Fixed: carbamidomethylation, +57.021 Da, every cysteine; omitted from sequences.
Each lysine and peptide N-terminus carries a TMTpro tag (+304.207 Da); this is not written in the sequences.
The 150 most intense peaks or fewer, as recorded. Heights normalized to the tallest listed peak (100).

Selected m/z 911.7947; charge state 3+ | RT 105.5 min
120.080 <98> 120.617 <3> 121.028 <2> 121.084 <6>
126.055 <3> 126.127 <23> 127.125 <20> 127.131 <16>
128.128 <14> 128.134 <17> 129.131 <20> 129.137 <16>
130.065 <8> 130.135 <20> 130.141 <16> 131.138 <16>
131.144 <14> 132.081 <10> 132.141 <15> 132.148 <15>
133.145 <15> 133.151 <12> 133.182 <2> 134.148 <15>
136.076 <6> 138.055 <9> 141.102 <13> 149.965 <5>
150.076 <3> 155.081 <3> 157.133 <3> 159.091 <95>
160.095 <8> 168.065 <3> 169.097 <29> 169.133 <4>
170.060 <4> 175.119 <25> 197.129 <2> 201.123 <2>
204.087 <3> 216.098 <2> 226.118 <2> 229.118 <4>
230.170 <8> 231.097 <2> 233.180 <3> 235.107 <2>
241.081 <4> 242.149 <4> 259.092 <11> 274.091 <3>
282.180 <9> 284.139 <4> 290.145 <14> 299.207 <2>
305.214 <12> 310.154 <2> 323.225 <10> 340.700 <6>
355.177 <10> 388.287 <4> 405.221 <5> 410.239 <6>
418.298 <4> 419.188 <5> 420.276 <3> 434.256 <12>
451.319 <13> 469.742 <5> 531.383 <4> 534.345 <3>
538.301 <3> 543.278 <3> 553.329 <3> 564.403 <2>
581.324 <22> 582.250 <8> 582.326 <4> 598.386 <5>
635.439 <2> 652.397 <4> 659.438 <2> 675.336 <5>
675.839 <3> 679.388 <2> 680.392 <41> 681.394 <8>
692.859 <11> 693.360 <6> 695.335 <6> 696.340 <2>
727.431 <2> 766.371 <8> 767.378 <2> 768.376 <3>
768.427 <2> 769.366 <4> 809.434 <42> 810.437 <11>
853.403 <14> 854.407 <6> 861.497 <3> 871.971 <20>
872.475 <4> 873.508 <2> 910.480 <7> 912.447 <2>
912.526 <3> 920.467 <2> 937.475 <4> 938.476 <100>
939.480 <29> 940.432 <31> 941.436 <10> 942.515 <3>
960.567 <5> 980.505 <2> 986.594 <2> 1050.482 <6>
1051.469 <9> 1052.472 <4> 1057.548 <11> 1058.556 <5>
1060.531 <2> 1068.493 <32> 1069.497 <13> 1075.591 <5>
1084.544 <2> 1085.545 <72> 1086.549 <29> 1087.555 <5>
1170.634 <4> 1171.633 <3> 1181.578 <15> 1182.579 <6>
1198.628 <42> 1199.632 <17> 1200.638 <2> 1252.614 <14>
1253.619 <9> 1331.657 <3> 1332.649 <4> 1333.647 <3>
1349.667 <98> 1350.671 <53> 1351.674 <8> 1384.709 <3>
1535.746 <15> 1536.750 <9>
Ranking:
1) EFVEEFIWPAIQSSALYEDR, probability 99%
Modifications: only the fixed ones
Calculated monoisotopic mass: 2732.3658 Da
Mass error: -1.3 ppm
Explained intensity: 86%
Cleavages seen: 19 of 19
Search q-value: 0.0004
Protein's organism: Homo sapiens
Neutral mass: 2732.362 Da
Order not shown by the fragments: none
Labelled peaks: {"120.080": "immonium F", "121.084": "immonium F iso1", "126.127": "reporter", "127.125": "reporter", "127.131": "reporter", "128.128": "reporter", "128.134": "reporter", "129.131": "reporter", "129.137": "reporter", "130.135": "reporter", "130.141": "reporter", "131.138": "reporter", "131.144": "reporter", "132.141": "reporter", "132.148": "reporter", "133.145": "reporter", "133.151": "reporter", "134.148": "reporter", "136.076": "immonium Y", "141.102": "int. PA-CO", "159.091": "immonium W", "160.095": "immonium W iso1", "169.097": "int. PA", "175.119": "y_1", "201.123": "int. VE-CO", "216.098": "int. QS", "229.118": "int. VE", "231.097": "int. EE-CO", "241.081": "int. EE-H2O", "242.149": "int. IQ", "259.092": "int. EE", "282.180": "int. PAI", "284.139": "int. WP", "290.145": "y_2", "305.214": "cleaved tag", "355.177": "int. WPA", "410.239": "int. PAIQ", "419.188": "y_3", "434.256": "b_1", "553.329": "a_2", "581.324": "b_2", "582.250": "y_4", "582.326": "b_2 iso1", "652.397": "a_3", "675.336": "y_12++", "675.839": "y_12++ iso1", "680.392": "b_3", "681.394": "b_3 iso1", "695.335": "y_5", "696.340": "y_5 iso1", "766.371": "y_6", "767.378": "y_19+++", "768.376": "y_13++", "809.434": "b_4", "810.437": "b_4 iso1", "853.403": "y_7", "854.407": "y_7 iso1", "910.480": "a_5", "920.467": "b_5-H2O", "938.476": "b_5", "939.480": "b_5 iso1", "940.432": "y_8", "941.436": "y_8 iso1", "1050.482": "y_9-H2O", "1051.469": "y_9-NH3", "1052.472": "y_9-NH3 iso1", "1057.548": "a_6", "1058.556": "a_6 iso1", "1068.493": "y_9", "1069.497": "y_9 iso1", "1085.545": "b_6", "1086.549": "b_6 iso1", "1087.555": "b_6 iso2", "1170.634": "a_7", "1171.633": "a_7 iso1", "1181.578": "y_10", "1182.579": "y_10 iso1", "1198.628": "b_7", "1199.632": "b_7 iso1", "1200.638": "b_7 iso2", "1252.614": "y_11", "1253.619": "y_11 iso1", "1331.657": "y_12-H2O", "1332.649": "y_12-NH3", "1333.647": "y_12-NH3 iso1", "1349.667": "y_12", "1350.671": "y_12 iso1", "1351.674": "y_12 iso2", "1384.709": "b_8", "1535.746": "y_13", "1536.750": "y_13 iso1"}

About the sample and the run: Source organism: Homo sapiens. Peptides were generated by digestion with trypsin. Acquisition: HCD on Orbitrap Exploris 480.